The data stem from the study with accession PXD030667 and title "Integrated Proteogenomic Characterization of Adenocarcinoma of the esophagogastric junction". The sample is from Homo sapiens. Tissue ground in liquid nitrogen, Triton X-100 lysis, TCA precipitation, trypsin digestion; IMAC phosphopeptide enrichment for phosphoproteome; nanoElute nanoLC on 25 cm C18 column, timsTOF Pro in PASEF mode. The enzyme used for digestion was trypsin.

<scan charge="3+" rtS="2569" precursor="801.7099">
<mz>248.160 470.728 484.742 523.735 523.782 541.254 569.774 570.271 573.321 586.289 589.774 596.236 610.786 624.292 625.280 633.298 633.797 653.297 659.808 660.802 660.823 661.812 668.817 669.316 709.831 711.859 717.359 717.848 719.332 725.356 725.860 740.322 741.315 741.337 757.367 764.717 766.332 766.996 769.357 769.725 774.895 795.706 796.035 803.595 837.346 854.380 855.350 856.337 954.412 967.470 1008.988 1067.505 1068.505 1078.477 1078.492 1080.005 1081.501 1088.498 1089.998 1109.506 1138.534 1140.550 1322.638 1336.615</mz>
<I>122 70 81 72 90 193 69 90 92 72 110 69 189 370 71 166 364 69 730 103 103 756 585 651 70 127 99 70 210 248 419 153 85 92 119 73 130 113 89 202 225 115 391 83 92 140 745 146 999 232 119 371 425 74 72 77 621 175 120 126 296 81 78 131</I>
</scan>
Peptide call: VQC(+57.02)ISHEINPSAIVDS(+79.97)PVETK
Chance of being right: 0.98
Competing matches: nothing close
Modifications: carbamidomethylation on C3 and phosphorylation on S16 | Elemental formula: C99H164N27O38PS | Calculated monoisotopic mass: 2402.1189 Da | Error: -4.6 ppm | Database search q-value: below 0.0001 | Protein match: Serine/threonine-protein kinase Nek1 (NEK1, Q96PY6) | Organism: Homo sapiens | Residues the ladder does not order: V1-Q2, C3-E7, P17-E19, T20-K21
Matched peaks:
- y8, 954.412
- y12^2, 661.812
- y7, 855.350
- b12-H2O^2, 659.808
- b12^2 13C, 669.316
- b9, 1081.501
- b12^2, 668.817
- y9 13C, 1068.505
- b13^2 13C, 725.860
- p-NH3^3, 796.035
- y9, 1067.505
- b11-H2O^2, 624.292
- y10, 1138.534
- b13^2, 725.356
- b8, 967.470
- b14^2, 774.895
- b9^2, 541.254
- y19^2, 1088.498
- b11^2, 633.298
- y6, 740.322
- b7, 854.380
- b12, 1336.615
- y2, 248.160
- y7-H3PO4, 757.367
- p-H2O^3, 795.706
- b10^2, 589.774
- b7-NH3, 837.346
- y5, 573.321
- b5-H2O, 570.271
- y12, 1322.638
- b20-H3PO4^2, 1080.005
- b19^2, 1078.492
- y13-H2O^2, 709.831
- y10^2, 569.774
- y12-NH3^2, 653.297